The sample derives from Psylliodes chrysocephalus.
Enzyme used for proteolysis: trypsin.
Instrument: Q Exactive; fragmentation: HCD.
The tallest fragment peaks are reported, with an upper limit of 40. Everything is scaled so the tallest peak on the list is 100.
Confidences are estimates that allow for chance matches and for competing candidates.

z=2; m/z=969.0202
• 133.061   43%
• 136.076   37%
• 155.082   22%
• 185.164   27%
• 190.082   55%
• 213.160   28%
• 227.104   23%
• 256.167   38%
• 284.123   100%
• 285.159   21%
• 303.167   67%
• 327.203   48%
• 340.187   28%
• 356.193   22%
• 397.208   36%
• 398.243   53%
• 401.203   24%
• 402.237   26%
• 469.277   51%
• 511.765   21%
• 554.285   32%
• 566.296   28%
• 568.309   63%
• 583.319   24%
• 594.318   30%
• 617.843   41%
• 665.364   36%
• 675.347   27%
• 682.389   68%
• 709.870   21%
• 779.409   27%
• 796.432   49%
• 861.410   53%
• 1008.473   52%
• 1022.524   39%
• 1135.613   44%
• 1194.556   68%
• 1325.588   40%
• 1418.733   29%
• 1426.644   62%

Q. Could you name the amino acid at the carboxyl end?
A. Asparagine, symbol N.

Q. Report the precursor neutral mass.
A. 1936.026 Da, found by subtracting 1.00728 from the m/z and multiplying the difference by 2.

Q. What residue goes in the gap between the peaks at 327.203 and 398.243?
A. They sit 71.040 apart, and that matches alanine (A) (residue mass 71.037).

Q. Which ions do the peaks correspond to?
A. {"133.06": "y1", "190.08": "y2", "303.17": "y3", "402.24": "y4", "256.17": "b3", "327.20": "b4", "398.24": "b5", "469.28": "b6", "583.32": "b7", "682.39": "b8", "796.43": "b9", "1022.52": "b11", "1135.61": "b12", "566.30": "b7-NH3", "665.36": "b8-NH3", "779.41": "b9-NH3", "1418.73": "b15-H2O", "185.16": "internal IV-CO", "213.16": "internal IV", "227.10": "internal PE", "340.19": "internal PEI", "356.19": "internal AANV", "401.20": "internal VDSV", "554.29": "internal PEIVD"}

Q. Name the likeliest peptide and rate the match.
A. AALAAANVNPEIVDSVVIGN [firm, 99%]

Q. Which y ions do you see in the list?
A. y1, y2, y3 and y4.

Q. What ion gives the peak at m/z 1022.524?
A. The peak at m/z 1022.524 comes from b11, that is, the first 11 residues (AALAAANVNPE), charge 1+.

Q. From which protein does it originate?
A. Mitochondrial 3-ketoacyl-coa thiolase (PSYICH_LOCUS5255, A0A9P0CQI2), residues 40 to 59.

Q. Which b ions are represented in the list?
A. b3, b4, b5, b6, b7, b8, b9, b11 and b12.